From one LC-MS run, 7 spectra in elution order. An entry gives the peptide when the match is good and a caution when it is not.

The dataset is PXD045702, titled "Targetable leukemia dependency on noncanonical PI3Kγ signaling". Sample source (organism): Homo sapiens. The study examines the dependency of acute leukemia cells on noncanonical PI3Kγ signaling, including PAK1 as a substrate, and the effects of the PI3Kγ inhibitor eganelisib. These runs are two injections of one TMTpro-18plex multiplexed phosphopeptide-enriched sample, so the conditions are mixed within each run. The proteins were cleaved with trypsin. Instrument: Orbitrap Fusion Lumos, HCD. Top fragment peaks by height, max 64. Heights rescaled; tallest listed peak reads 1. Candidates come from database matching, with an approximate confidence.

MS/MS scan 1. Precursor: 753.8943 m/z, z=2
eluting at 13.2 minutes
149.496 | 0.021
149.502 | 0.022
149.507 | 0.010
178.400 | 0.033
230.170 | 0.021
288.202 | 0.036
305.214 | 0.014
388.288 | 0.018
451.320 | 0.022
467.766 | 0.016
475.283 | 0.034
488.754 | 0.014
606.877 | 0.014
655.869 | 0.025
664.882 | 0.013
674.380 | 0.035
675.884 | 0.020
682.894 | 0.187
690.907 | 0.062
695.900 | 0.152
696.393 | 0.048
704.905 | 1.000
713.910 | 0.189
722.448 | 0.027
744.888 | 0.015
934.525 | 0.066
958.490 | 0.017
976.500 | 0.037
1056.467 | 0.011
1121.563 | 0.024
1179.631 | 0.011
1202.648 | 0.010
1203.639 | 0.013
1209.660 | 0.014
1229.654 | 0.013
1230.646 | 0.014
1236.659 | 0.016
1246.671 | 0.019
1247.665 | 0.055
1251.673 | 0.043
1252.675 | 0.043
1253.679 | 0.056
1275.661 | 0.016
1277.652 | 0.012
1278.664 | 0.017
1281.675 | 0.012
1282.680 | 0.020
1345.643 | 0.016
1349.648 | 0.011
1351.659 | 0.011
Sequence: [+304.2071]-TS[+79.9663]PDRDK[+304.2071]
Assignment confidence: 65%
Other possibilities: [+304.2071]-T[+79.9663]SPDRDK[+304.2071] 15%
The peaks do not settle the modification site.
Peak identities for the first candidate:
149.496 | 0.021 "?"
149.502 | 0.022 "?"
149.507 | 0.010 "?"
178.400 | 0.033 "?"
230.170 | 0.021 "?"
288.202 | 0.036 "?"
305.214 | 0.014 "tag ion"
388.288 | 0.018 "?"
451.320 | 0.022 "y1"
467.766 | 0.016 "y5++"
475.283 | 0.034 "b2-H3PO4"
488.754 | 0.014 "?"
606.877 | 0.014 "?"
655.869 | 0.025 "?"
664.882 | 0.013 "?"
674.380 | 0.035 "?"
675.884 | 0.020 "?"
682.894 | 0.187 "?"
690.907 | 0.062 "?"
695.900 | 0.152 "?"
696.393 | 0.048 "?"
704.905 | 1.000 "p-H3PO4++"
713.910 | 0.189 "?"
722.448 | 0.027 "y3"
744.888 | 0.015 "p-H2O++"
934.525 | 0.066 "y5"
958.490 | 0.017 "b6-H3PO4"
976.500 | 0.037 "?"
1056.467 | 0.011 "b6"
1121.563 | 0.024 "?"
1179.631 | 0.011 "?"
1202.648 | 0.010 "?"
1203.639 | 0.013 "?"
1209.660 | 0.014 "?"
1229.654 | 0.013 "?"
1230.646 | 0.014 "?"
1236.659 | 0.016 "?"
1246.671 | 0.019 "?"
1247.665 | 0.055 "?"
1251.673 | 0.043 "?"
1252.675 | 0.043 "?"
1253.679 | 0.056 "?"
1275.661 | 0.016 "?"
1277.652 | 0.012 "?"
1278.664 | 0.017 "?"
1281.675 | 0.012 "?"
1282.680 | 0.020 "?"
1345.643 | 0.016 "?"
1349.648 | 0.011 "?"
1351.659 | 0.011 "?"

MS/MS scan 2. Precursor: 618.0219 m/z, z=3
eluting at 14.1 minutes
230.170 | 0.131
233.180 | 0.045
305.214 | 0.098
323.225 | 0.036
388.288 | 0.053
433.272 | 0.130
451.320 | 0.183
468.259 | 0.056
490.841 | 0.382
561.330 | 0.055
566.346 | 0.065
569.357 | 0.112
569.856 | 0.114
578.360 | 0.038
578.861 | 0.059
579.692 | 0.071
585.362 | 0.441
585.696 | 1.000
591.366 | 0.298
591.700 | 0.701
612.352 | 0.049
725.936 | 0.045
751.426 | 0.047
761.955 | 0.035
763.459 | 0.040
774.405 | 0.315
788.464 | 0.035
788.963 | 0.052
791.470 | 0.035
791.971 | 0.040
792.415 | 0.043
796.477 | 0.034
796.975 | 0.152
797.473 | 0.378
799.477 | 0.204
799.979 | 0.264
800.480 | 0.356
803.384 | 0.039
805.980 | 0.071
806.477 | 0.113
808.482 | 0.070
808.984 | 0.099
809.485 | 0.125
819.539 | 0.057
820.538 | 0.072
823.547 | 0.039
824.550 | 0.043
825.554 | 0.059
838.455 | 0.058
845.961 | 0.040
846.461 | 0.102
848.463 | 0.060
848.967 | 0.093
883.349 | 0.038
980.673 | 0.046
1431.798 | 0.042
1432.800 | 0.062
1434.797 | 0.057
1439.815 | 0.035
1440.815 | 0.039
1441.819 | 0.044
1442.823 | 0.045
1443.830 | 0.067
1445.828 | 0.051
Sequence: [+304.2071]-QQS[+79.9663]GSPK[+304.2071]K[+304.2071]
Assignment confidence: 70%
Other possibilities: [+304.2071]-QQSGS[+79.9663]PK[+304.2071]K[+304.2071] 30%
The peaks do not settle the modification site.
Organism: Homo sapiens
Peak identities for the first candidate:
230.170 | 0.131 "?"
233.180 | 0.045 "?"
305.214 | 0.098 "tag ion"
323.225 | 0.036 "?"
388.288 | 0.053 "?"
433.272 | 0.130 "b1"
451.320 | 0.183 "y1"
468.259 | 0.056 "?"
490.841 | 0.382 "y3++"
561.330 | 0.055 "b2"
566.346 | 0.065 "?"
569.357 | 0.112 "?"
569.856 | 0.114 "?"
578.360 | 0.038 "?"
578.861 | 0.059 "?"
579.692 | 0.071 "?"
585.362 | 0.441 "p-H3PO4+++"
585.696 | 1.000 "?"
591.366 | 0.298 "?"
591.700 | 0.701 "?"
612.352 | 0.049 "p-NH3+++"
725.936 | 0.045 "?"
751.426 | 0.047 "?"
761.955 | 0.035 "?"
763.459 | 0.040 "?"
774.405 | 0.315 "b5-H3PO4"
788.464 | 0.035 "?"
788.963 | 0.052 "?"
791.470 | 0.035 "?"
791.971 | 0.040 "?"
792.415 | 0.043 "?"
796.477 | 0.034 "?"
796.975 | 0.152 "?"
797.473 | 0.378 "?"
799.477 | 0.204 "?"
799.979 | 0.264 "?"
800.480 | 0.356 "?"
803.384 | 0.039 "?"
805.980 | 0.071 "?"
806.477 | 0.113 "?"
808.482 | 0.070 "?"
808.984 | 0.099 "?"
809.485 | 0.125 "?"
819.539 | 0.057 "?"
820.538 | 0.072 "?"
823.547 | 0.039 "?"
824.550 | 0.043 "?"
825.554 | 0.059 "?"
838.455 | 0.058 "?"
845.961 | 0.040 "?"
846.461 | 0.102 "?"
848.463 | 0.060 "?"
848.967 | 0.093 "?"
883.349 | 0.038 "?"
980.673 | 0.046 "y3"
1431.798 | 0.042 "?"
1432.800 | 0.062 "?"
1434.797 | 0.057 "?"
1439.815 | 0.035 "?"
1440.815 | 0.039 "?"
1441.819 | 0.044 "?"
1442.823 | 0.045 "?"
1443.830 | 0.067 "?"
1445.828 | 0.051 "?"

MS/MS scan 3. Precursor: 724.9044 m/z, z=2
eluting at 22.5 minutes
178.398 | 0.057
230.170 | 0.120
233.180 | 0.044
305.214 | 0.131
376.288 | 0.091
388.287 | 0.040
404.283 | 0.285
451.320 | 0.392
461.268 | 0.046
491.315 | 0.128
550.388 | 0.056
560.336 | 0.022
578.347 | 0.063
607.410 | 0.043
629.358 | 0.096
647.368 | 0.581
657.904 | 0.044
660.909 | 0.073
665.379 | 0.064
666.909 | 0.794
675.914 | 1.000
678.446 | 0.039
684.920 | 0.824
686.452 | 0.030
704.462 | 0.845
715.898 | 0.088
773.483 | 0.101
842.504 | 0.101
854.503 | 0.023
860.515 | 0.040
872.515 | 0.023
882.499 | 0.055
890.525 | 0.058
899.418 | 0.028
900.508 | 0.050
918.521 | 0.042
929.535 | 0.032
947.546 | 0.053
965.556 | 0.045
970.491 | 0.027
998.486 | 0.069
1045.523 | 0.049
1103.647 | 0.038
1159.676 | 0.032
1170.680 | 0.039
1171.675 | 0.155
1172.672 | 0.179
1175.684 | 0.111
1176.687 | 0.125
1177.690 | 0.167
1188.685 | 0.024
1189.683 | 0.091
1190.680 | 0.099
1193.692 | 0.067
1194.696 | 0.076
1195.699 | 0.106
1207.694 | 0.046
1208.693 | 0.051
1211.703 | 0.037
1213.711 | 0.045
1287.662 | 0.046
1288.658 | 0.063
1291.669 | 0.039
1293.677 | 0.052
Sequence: [+304.2071]-VSSS[+79.9663]PGVK[+304.2071]
Assignment confidence: 99%
Precursor error: +0.7 ppm | Bond coverage: 7 of 7 | Organism: Homo sapiens
Peak identities:
178.398 | 0.057 "?"
230.170 | 0.120 "?"
233.180 | 0.044 "?"
305.214 | 0.131 "tag ion"
376.288 | 0.091 "a1"
388.287 | 0.040 "?"
404.283 | 0.285 "b1"
451.320 | 0.392 "y1"
461.268 | 0.046 "?"
491.315 | 0.128 "b2"
550.388 | 0.056 "y2"
560.336 | 0.022 "b3-H2O"
578.347 | 0.063 "b3"
607.410 | 0.043 "y3"
629.358 | 0.096 "?"
647.368 | 0.581 "b4-H3PO4"
657.904 | 0.044 "?"
660.909 | 0.073 "?"
665.379 | 0.064 "?"
666.909 | 0.794 "?"
675.914 | 1.000 "p-H3PO4++"
678.446 | 0.039 "?"
684.920 | 0.824 "?"
686.452 | 0.030 "y4-H2O"
704.462 | 0.845 "y4"
715.898 | 0.088 "p-H2O++"
773.483 | 0.101 "y5-H3PO4"
842.504 | 0.101 "?"
854.503 | 0.023 "?"
860.515 | 0.040 "y6-H3PO4"
872.515 | 0.023 "?"
882.499 | 0.055 "?"
890.525 | 0.058 "?"
899.418 | 0.028 "b6"
900.508 | 0.050 "b7-H3PO4"
918.521 | 0.042 "?"
929.535 | 0.032 "?"
947.546 | 0.053 "y7-H3PO4"
965.556 | 0.045 "?"
970.491 | 0.027 "a7"
998.486 | 0.069 "b7"
1045.523 | 0.049 "y7"
1103.647 | 0.038 "?"
1159.676 | 0.032 "?"
1170.680 | 0.039 "?"
1171.675 | 0.155 "?"
1172.672 | 0.179 "?"
1175.684 | 0.111 "?"
1176.687 | 0.125 "?"
1177.690 | 0.167 "?"
1188.685 | 0.024 "?"
1189.683 | 0.091 "?"
1190.680 | 0.099 "?"
1193.692 | 0.067 "?"
1194.696 | 0.076 "?"
1195.699 | 0.106 "?"
1207.694 | 0.046 "?"
1208.693 | 0.051 "?"
1211.703 | 0.037 "?"
1213.711 | 0.045 "?"
1287.662 | 0.046 "?"
1288.658 | 0.063 "?"
1291.669 | 0.039 "?"
1293.677 | 0.052 "?"

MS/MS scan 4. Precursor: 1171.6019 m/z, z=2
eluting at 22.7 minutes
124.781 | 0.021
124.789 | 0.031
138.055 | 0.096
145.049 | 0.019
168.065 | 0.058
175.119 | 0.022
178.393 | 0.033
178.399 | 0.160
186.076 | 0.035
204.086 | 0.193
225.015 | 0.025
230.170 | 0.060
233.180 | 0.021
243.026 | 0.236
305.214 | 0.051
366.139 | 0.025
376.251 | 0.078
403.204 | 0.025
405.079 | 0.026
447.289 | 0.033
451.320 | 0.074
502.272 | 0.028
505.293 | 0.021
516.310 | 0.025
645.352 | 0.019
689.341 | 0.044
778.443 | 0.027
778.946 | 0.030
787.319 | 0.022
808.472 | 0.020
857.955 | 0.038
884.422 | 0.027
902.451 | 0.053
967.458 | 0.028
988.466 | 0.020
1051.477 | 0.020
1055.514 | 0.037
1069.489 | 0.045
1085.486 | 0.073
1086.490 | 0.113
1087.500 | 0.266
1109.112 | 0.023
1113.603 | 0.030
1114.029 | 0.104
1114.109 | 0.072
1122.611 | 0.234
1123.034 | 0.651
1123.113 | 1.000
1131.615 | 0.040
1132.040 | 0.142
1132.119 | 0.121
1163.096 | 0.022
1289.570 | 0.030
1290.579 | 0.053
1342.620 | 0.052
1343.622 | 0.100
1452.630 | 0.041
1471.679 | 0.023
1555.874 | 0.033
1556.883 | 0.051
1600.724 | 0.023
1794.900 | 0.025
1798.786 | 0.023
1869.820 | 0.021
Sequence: [+304.2071]-AES[+79.9663]DGEEK[+304.2071]EEVK[+304.2071]
Assignment confidence: 90%
Precursor error: +0.9 ppm | Bond coverage: 5 of 11 | Organism: Homo sapiens
Peak identities:
124.781 | 0.021 "?"
124.789 | 0.031 "?"
138.055 | 0.096 "?"
145.049 | 0.019 "?"
168.065 | 0.058 "?"
175.119 | 0.022 "?"
178.393 | 0.033 "?"
178.399 | 0.160 "?"
186.076 | 0.035 "?"
204.086 | 0.193 "?"
225.015 | 0.025 "?"
230.170 | 0.060 "?"
233.180 | 0.021 "?"
243.026 | 0.236 "?"
305.214 | 0.051 "tag ion"
366.139 | 0.025 "?"
376.251 | 0.078 "b1"
403.204 | 0.025 "?"
405.079 | 0.026 "?"
447.289 | 0.033 "?"
451.320 | 0.074 "y1"
502.272 | 0.028 "?"
505.293 | 0.021 "b2"
516.310 | 0.025 "?"
645.352 | 0.019 "?"
689.341 | 0.044 "b4-H3PO4"
778.443 | 0.027 "y8++"
778.946 | 0.030 "y8++ isotope"
787.319 | 0.022 "b4"
808.472 | 0.020 "y4"
857.955 | 0.038 "?"
884.422 | 0.027 "?"
902.451 | 0.053 "?"
967.458 | 0.028 "?"
988.466 | 0.020 "?"
1051.477 | 0.020 "?"
1055.514 | 0.037 "?"
1069.489 | 0.045 "?"
1085.486 | 0.073 "?"
1086.490 | 0.113 "?"
1087.500 | 0.266 "?"
1109.112 | 0.023 "?"
1113.603 | 0.030 "?"
1114.029 | 0.104 "?"
1114.109 | 0.072 "?"
1122.611 | 0.234 "p-H3PO4++"
1123.034 | 0.651 "?"
1123.113 | 1.000 "?"
1131.615 | 0.040 "?"
1132.040 | 0.142 "?"
1132.119 | 0.121 "?"
1163.096 | 0.022 "p-NH3++"
1289.570 | 0.030 "?"
1290.579 | 0.053 "?"
1342.620 | 0.052 "?"
1343.622 | 0.100 "?"
1452.630 | 0.041 "?"
1471.679 | 0.023 "?"
1555.874 | 0.033 "y8"
1556.883 | 0.051 "y8 isotope"
1600.724 | 0.023 "?"
1794.900 | 0.025 "?"
1798.786 | 0.023 "?"
1869.820 | 0.021 "?"

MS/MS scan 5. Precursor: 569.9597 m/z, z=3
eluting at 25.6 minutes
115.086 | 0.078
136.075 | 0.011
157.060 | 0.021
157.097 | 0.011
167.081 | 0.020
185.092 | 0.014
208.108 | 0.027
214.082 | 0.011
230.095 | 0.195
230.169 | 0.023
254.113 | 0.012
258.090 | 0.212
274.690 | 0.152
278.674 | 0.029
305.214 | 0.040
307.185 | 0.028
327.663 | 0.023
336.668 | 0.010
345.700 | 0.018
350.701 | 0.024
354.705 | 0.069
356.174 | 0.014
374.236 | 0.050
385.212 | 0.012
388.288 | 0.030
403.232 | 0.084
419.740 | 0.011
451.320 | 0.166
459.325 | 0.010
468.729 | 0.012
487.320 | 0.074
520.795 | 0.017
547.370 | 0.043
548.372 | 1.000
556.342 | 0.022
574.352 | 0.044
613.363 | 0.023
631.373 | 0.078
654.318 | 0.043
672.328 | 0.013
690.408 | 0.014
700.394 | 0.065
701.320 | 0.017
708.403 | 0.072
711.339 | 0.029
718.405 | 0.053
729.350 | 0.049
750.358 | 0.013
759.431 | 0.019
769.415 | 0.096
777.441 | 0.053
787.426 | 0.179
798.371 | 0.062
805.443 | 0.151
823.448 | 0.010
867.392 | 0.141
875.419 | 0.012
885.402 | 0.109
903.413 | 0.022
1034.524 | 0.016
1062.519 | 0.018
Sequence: [+304.2071]-S[+79.9663]LSGSSPC[+57.0215]PK[+304.2071]
Assignment confidence: 99%
Precursor error: +0.8 ppm | Bond coverage: 6 of 9 | Organism: Homo sapiens
Peak identities:
115.086 | 0.078 "?"
136.075 | 0.011 "?"
157.060 | 0.021 "?"
157.097 | 0.011 "internal SP-CO"
167.081 | 0.020 "internal SP-H2O"
185.092 | 0.014 "internal SP"
208.108 | 0.027 "?"
214.082 | 0.011 "?"
230.095 | 0.195 "internal PC[+57.0215]-CO"
230.169 | 0.023 "?"
254.113 | 0.012 "?"
258.090 | 0.212 "internal PC[+57.0215]"
274.690 | 0.152 "y2++"
278.674 | 0.029 "?"
305.214 | 0.040 "tag ion"
307.185 | 0.028 "?"
327.663 | 0.023 "?"
336.668 | 0.010 "?"
345.700 | 0.018 "?"
350.701 | 0.024 "?"
354.705 | 0.069 "y3++"
356.174 | 0.014 "?"
374.236 | 0.050 "?"
385.212 | 0.012 "?"
388.288 | 0.030 "?"
403.232 | 0.084 "y4++"
419.740 | 0.011 "?"
451.320 | 0.166 "y1"
459.325 | 0.010 "?"
468.729 | 0.012 "?"
487.320 | 0.074 "b2-H3PO4"
520.795 | 0.017 "?"
547.370 | 0.043 "?"
548.372 | 1.000 "y2"
556.342 | 0.022 "?"
574.352 | 0.044 "b3-H3PO4"
613.363 | 0.023 "?"
631.373 | 0.078 "b4-H3PO4"
654.318 | 0.043 "b3-H2O"
672.328 | 0.013 "b3"
690.408 | 0.014 "?"
700.394 | 0.065 "?"
701.320 | 0.017 "?"
708.403 | 0.072 "y3"
711.339 | 0.029 "b4-H2O"
718.405 | 0.053 "b5-H3PO4"
729.350 | 0.049 "b4"
750.358 | 0.013 "?"
759.431 | 0.019 "?"
769.415 | 0.096 "?"
777.441 | 0.053 "?"
787.426 | 0.179 "?"
798.371 | 0.062 "b5-H2O"
805.443 | 0.151 "?"
823.448 | 0.010 "?"
867.392 | 0.141 "?"
875.419 | 0.012 "a6"
885.402 | 0.109 "b6-H2O"
903.413 | 0.022 "b6"
1034.524 | 0.016 "?"
1062.519 | 0.018 "b8-H3PO4"

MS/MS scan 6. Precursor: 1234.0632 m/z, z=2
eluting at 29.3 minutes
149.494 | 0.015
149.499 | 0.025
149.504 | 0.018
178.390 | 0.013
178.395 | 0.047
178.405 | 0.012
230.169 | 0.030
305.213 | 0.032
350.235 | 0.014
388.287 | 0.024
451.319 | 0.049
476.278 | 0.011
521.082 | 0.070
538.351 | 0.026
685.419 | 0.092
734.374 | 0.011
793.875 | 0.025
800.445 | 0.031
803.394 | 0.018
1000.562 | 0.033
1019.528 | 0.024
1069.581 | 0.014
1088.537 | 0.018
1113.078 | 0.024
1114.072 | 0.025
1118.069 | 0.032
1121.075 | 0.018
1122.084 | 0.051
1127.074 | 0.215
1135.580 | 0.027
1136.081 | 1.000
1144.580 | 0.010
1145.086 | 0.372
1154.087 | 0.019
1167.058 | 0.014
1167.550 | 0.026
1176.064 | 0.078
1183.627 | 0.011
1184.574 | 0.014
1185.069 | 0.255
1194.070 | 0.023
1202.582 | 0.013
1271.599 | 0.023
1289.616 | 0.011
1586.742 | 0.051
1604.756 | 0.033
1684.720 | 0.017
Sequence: [+304.2071]-GNGSGGS[+79.9663]RENS[+79.9663]TVDFSK[+304.2071]
Assignment confidence: 80%
Other possibilities: [+304.2071]-GNGSGGS[+79.9663]RENST[+79.9663]VDFSK[+304.2071] 10%
The peaks do not settle the modification site.
Organism: Homo sapiens
Peak identities for the first candidate:
149.494 | 0.015 "?"
149.499 | 0.025 "?"
149.504 | 0.018 "?"
178.390 | 0.013 "?"
178.395 | 0.047 "?"
178.405 | 0.012 "?"
230.169 | 0.030 "?"
305.213 | 0.032 "tag ion"
350.235 | 0.014 "?"
388.287 | 0.024 "?"
451.319 | 0.049 "y1"
476.278 | 0.011 "b2"
521.082 | 0.070 "?"
538.351 | 0.026 "y2"
685.419 | 0.092 "y3"
734.374 | 0.011 "b6"
793.875 | 0.025 "?"
800.445 | 0.031 "y4"
803.394 | 0.018 "b7-H3PO4"
1000.562 | 0.033 "y6"
1019.528 | 0.024 "?"
1069.581 | 0.014 "y7-H3PO4"
1088.537 | 0.018 "b9-H3PO4"
1113.078 | 0.024 "?"
1114.072 | 0.025 "?"
1118.069 | 0.032 "?"
1121.075 | 0.018 "?"
1122.084 | 0.051 "?"
1127.074 | 0.215 "?"
1135.580 | 0.027 "?"
1136.081 | 1.000 "?"
1144.580 | 0.010 "?"
1145.086 | 0.372 "?"
1154.087 | 0.019 "?"
1167.058 | 0.014 "?"
1167.550 | 0.026 "y7"
1176.064 | 0.078 "?"
1183.627 | 0.011 "y8-H3PO4"
1184.574 | 0.014 "?"
1185.069 | 0.255 "p-H3PO4++"
1194.070 | 0.023 "?"
1202.582 | 0.013 "b10-H3PO4"
1271.599 | 0.023 "?"
1289.616 | 0.011 "?"
1586.742 | 0.051 "?"
1604.756 | 0.033 "?"
1684.720 | 0.017 "b14-H3PO4"

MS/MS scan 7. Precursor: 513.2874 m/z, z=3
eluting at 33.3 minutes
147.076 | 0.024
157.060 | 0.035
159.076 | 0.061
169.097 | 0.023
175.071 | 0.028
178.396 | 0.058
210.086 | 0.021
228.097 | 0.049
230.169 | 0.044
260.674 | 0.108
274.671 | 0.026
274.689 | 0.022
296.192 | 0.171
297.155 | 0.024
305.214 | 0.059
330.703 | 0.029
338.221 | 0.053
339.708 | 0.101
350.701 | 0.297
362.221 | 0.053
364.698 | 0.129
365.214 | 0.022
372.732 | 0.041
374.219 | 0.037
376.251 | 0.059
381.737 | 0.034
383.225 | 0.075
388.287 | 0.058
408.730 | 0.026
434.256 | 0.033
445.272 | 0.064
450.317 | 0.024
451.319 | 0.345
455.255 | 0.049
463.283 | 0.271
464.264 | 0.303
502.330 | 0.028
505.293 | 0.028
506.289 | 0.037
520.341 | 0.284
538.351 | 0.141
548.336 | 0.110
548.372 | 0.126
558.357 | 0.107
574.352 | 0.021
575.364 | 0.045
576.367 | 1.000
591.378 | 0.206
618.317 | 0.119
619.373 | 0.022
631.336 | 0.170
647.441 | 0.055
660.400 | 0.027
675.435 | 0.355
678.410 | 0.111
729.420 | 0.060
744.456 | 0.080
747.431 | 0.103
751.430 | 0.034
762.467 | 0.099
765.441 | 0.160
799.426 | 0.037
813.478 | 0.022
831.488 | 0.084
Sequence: [+304.2071]-ASLVSSAS[+79.9663]K[+304.2071]
Assignment confidence: 98%
Precursor error: -0.4 ppm | Bond coverage: 7 of 8 | Organism: Homo sapiens
Peak identities:
147.076 | 0.024 "internal SS-CO"
157.060 | 0.035 "internal SS-H2O"
159.076 | 0.061 "internal SA"
169.097 | 0.023 "?"
175.071 | 0.028 "internal SS"
178.396 | 0.058 "?"
210.086 | 0.021 "?"
228.097 | 0.049 "?"
230.169 | 0.044 "?"
260.674 | 0.108 "y2-H3PO4++"
274.671 | 0.026 "?"
274.689 | 0.022 "?"
296.192 | 0.171 "y3-H3PO4++"
297.155 | 0.024 "?"
305.214 | 0.059 "tag ion"
330.703 | 0.029 "?"
338.221 | 0.053 "?"
339.708 | 0.101 "y4-H3PO4++"
350.701 | 0.297 "?"
362.221 | 0.053 "?"
364.698 | 0.129 "?"
365.214 | 0.022 "?"
372.732 | 0.041 "?"
374.219 | 0.037 "?"
376.251 | 0.059 "b1"
381.737 | 0.034 "?"
383.225 | 0.075 "y5-H3PO4++"
388.287 | 0.058 "?"
408.730 | 0.026 "?"
434.256 | 0.033 "?"
445.272 | 0.064 "b2-H2O"
450.317 | 0.024 "?"
451.319 | 0.345 "y1"
455.255 | 0.049 "?"
463.283 | 0.271 "b2"
464.264 | 0.303 "?"
502.330 | 0.028 "?"
505.293 | 0.028 "?"
506.289 | 0.037 "?"
520.341 | 0.284 "y2-H3PO4"
538.351 | 0.141 "?"
548.336 | 0.110 "?"
548.372 | 0.126 "a3"
558.357 | 0.107 "b3-H2O"
574.352 | 0.021 "?"
575.364 | 0.045 "?"
576.367 | 1.000 "b3"
591.378 | 0.206 "y3-H3PO4"
618.317 | 0.119 "y2"
619.373 | 0.022 "?"
631.336 | 0.170 "?"
647.441 | 0.055 "a4"
660.400 | 0.027 "?"
675.435 | 0.355 "b4"
678.410 | 0.111 "y4-H3PO4"
729.420 | 0.060 "?"
744.456 | 0.080 "b5-H2O"
747.431 | 0.103 "?"
751.430 | 0.034 "?"
762.467 | 0.099 "b5"
765.441 | 0.160 "y5-H3PO4"
799.426 | 0.037 "?"
813.478 | 0.022 "?"
831.488 | 0.084 "b6-H2O"